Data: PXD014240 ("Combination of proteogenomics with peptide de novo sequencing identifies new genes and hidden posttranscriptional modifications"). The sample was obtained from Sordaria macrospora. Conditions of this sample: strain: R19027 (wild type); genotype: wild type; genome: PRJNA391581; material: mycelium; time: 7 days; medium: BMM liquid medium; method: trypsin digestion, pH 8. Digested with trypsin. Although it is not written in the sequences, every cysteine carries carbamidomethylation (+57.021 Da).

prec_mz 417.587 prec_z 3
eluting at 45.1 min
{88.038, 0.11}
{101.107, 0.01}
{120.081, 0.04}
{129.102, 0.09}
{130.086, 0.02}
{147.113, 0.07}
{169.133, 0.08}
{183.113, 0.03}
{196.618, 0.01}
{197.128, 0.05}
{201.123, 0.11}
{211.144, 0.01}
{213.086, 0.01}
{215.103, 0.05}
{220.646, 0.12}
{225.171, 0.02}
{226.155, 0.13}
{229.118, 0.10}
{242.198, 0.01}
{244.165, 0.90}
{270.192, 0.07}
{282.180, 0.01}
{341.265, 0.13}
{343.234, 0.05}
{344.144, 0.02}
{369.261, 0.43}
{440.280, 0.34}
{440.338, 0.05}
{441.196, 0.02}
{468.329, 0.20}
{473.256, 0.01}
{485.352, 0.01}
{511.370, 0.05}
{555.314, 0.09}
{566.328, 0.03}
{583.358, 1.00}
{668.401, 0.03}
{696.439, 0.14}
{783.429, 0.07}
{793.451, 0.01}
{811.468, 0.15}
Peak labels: y1 +K 147.113, y2 +P 244.165, y3 +V 343.234, y4++ +P 220.646, y5 +D 555.314, y6 +L 668.401, y7 +D 783.429, b2 +RL 270.192, b3 +V 369.261, b4 +V 468.329, b5 +D 583.358, b6 +L 696.439, b7 +D 811.468, y1-H2O 129.102, y1-NH3 130.086, b4-NH3++ 226.155, b5-NH3 566.328, b7-H2O 793.451, a2 242.198, a3 341.265, internal-PV-CO 169.133, internal-PV 197.128, internal-DL-CO 201.123, internal-DP 213.086, internal-VD 215.103, internal-DL 229.118, internal-DLD 344.144, internal-DLDP 441.196, imm(K) 101.107
Best match: RLVVDLDPVPK
Estimated probability: 0.99
Mods: none; Elemental formula: C57H99N15O16; Theoretical neutral mass: 1249.7394 Da; Intensity explained: 86%; Cleavages seen: 9 of 10; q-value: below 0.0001; Organism: Sordaria macrospora; Neutral mass: 1249.739 Da; Stretches of unproven order: R1-L2